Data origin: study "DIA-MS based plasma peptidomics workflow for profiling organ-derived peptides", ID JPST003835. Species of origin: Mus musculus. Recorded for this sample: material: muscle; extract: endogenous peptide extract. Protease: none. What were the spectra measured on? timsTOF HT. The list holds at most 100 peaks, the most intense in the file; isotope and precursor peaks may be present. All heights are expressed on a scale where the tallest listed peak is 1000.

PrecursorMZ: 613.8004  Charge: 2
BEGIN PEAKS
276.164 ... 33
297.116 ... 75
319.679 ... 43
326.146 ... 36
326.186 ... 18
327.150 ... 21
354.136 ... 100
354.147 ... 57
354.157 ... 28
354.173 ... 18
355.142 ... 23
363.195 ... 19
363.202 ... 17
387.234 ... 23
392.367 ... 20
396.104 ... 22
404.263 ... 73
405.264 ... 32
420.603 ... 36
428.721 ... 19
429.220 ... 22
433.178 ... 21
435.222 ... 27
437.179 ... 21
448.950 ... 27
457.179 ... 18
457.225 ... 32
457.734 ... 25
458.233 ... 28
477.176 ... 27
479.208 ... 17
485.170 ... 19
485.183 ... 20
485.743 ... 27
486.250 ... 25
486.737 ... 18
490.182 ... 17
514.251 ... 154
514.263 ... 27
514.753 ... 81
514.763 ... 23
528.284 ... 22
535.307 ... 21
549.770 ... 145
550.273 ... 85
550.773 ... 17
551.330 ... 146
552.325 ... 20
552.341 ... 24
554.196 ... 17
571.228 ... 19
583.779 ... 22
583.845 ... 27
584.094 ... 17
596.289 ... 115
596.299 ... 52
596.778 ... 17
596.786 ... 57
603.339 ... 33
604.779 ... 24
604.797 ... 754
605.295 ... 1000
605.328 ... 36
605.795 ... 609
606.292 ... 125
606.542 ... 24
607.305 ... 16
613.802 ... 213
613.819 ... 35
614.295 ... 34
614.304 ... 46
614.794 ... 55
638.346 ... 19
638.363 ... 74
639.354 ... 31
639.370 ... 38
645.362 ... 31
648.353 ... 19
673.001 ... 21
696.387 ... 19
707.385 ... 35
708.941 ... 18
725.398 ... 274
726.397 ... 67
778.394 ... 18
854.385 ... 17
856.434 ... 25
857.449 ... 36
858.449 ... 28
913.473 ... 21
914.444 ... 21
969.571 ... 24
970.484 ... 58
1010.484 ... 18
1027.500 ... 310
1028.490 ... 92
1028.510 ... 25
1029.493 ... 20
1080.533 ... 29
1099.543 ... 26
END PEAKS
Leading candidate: QAGGGMSSFKTR
Chance of being right: 0.99
PTMs: none | Formula: C50H83N17O17S | Error: -0.9 ppm | From protein: Seminal vesicle secretory protein 5 (Svs5, P30933) | Residues the ladder does not order: T11-R12
Explained peaks:
m/z 276.164: y2
m/z 404.263: y3
m/z 551.330: y4
m/z 638.363: y5
m/z 725.398: y6
m/z 363.202: y6++
m/z 856.434: y7
m/z 428.721: y7++
m/z 913.473: y8
m/z 457.225: y8++
m/z 970.484: y9
m/z 485.743: y9++
m/z 1027.500: y10
m/z 514.251: y10++
m/z 549.770: y11++
m/z 387.234: y3-NH3
m/z 707.385: y6-H2O
m/z 1010.484: y10-NH3
m/z 1080.533: y11-H2O
m/z 297.116: b4-NH3
m/z 354.136: b5-NH3
m/z 485.183: b6-NH3
m/z 571.228: b7-H2O
m/z 604.797: p-H2O++
m/z 605.295: p-NH3++
m/z 613.802: p++
m/z 405.264: y3 isotope
m/z 514.753: y10++ isotope
m/z 550.273: y11++ isotope
m/z 550.773: y11++ 2nd isotope
m/z 605.795: p-NH3++ isotope
m/z 606.292: p-NH3++ 2nd isotope
m/z 614.304: p++ isotope
m/z 639.370: y5 isotope
m/z 726.397: y6 isotope
m/z 1028.510: y10 isotope